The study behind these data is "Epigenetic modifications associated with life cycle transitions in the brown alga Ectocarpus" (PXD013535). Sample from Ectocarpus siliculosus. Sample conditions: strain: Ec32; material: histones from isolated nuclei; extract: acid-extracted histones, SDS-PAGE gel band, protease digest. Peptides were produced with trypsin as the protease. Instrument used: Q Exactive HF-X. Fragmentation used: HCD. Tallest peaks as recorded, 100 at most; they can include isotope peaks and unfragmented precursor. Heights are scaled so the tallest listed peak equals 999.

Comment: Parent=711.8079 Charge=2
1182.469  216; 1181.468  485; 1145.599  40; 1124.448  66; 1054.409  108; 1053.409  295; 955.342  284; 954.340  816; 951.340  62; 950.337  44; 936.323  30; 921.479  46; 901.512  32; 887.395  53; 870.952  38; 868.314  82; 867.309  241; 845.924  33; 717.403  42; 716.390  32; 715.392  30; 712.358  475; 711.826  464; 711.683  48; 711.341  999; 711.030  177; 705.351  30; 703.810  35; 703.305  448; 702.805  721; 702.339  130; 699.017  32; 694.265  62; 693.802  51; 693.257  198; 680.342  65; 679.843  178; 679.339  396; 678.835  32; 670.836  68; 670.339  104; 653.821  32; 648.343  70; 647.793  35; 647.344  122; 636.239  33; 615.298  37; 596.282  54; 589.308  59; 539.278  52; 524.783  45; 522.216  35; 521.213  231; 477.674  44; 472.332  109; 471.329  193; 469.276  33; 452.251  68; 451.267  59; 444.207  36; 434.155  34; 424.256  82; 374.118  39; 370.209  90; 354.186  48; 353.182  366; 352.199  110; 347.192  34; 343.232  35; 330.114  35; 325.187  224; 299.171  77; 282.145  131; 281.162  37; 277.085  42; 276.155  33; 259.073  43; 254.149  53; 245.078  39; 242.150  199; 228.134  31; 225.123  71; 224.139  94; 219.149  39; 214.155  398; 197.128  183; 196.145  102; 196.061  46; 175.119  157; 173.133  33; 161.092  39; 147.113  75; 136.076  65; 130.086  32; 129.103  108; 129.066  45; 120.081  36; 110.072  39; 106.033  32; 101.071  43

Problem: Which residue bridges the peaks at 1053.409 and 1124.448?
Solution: The two peaks differ by 71.039; this matches alanine (A), residue mass 71.037.

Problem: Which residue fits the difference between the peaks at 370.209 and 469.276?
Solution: gap=99.067; residue=valine (V); residue mass=99.068

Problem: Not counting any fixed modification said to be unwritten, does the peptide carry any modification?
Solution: Yes, list propionamide on C7 and carbamidomethylation on C11.

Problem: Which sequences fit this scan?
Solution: QLGAVSC[Propionamide]GDGC[Carbamidomethyl]ER (very likely)

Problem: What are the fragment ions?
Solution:
mz,ion
175.119,y1 +R
521.213,y4 +GC[Carbamidomethyl]E
636.239,y5 +D
693.257,y6 +G
867.309,y7 +C[Propionamide]
434.155,y7++
954.340,y8 +S
477.674,y8++
1053.409,y9 +V
1124.448,y10 +A
1181.468,y11 +G
242.150,b2 +QL
299.171,b3 +G
370.209,b4 +A
469.276,b5 +V
936.323,y8-H2O
224.139,b2-H2O
225.123,b2-NH3
281.162,b3-H2O
282.145,b3-NH3
352.199,b4-H2O
353.182,b4-NH3
451.267,b5-H2O
452.251,b5-NH3
539.278,b6-NH3
101.071,a1
214.155,a2
702.805,parent-H2O++
129.066,internal-GA
228.134,internal-GAV
354.186,b4-NH3 13C
522.216,y4 13C
694.265,y6 13C
703.305,parent-H2O++ 13C
703.810,parent-H2O++ 13C2
868.314,y7 13C
955.342,y8 13C
1054.409,y9 13C
1182.469,y11 13C

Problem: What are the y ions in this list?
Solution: y1, y4, y5, y6, y7, y8, y9, y10 and y11.